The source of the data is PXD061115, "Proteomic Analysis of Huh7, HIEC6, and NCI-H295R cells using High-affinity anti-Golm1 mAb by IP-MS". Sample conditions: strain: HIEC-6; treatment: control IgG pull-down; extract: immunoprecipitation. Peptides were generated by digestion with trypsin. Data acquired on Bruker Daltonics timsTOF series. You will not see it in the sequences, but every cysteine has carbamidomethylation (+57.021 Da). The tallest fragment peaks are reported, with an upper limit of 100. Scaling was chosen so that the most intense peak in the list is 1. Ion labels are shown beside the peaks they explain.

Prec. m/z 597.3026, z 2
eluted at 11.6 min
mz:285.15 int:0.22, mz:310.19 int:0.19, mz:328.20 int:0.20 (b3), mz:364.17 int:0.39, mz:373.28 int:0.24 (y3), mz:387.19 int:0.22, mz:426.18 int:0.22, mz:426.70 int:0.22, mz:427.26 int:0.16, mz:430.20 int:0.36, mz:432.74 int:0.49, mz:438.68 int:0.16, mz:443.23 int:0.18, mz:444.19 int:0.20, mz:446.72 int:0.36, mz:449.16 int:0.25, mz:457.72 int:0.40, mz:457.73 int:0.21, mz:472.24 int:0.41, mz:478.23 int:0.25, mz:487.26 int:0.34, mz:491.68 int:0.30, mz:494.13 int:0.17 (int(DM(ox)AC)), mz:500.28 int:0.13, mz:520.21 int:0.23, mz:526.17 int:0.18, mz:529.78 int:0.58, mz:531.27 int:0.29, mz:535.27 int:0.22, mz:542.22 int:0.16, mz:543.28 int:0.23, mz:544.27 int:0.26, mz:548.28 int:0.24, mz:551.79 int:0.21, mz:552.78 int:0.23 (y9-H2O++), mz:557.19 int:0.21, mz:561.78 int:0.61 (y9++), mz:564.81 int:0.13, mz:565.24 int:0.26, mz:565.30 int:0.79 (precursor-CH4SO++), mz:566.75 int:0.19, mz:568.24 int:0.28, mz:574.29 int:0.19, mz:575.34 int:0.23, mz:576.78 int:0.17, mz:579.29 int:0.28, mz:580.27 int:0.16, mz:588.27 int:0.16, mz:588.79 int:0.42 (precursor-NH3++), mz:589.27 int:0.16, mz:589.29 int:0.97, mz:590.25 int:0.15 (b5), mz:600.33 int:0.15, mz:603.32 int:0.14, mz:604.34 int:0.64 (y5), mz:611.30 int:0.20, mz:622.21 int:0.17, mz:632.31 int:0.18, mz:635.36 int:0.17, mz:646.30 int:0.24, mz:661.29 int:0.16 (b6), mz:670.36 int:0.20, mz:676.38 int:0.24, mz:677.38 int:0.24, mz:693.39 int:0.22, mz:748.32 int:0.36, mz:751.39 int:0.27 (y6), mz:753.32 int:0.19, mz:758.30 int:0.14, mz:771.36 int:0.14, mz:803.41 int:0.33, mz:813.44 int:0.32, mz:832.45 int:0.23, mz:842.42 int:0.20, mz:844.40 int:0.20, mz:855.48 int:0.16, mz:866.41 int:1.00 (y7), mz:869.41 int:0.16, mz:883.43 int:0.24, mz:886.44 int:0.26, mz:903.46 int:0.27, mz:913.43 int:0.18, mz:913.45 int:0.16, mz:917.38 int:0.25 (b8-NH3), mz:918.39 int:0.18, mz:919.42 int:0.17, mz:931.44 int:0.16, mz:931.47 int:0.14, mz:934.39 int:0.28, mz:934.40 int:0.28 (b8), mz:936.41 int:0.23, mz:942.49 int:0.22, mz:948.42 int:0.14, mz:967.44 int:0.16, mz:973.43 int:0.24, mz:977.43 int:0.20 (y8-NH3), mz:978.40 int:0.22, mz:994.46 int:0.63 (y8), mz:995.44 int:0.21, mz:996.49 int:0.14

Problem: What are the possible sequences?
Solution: AKQDM(ox)ACLLK, probability 99%

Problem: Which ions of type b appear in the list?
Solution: b3, b5, b6 and b8.

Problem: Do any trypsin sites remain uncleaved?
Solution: The missed-cleavage count is 1, with no cut after K2.

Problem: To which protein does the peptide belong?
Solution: Keratin, type II cuticular Hb2 (KRT82, Q9NSB4), residues 392 to 401 (other genes whose proteins hold it: 1).

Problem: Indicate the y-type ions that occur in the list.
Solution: y3, y5, y6, y7, y8 and y9.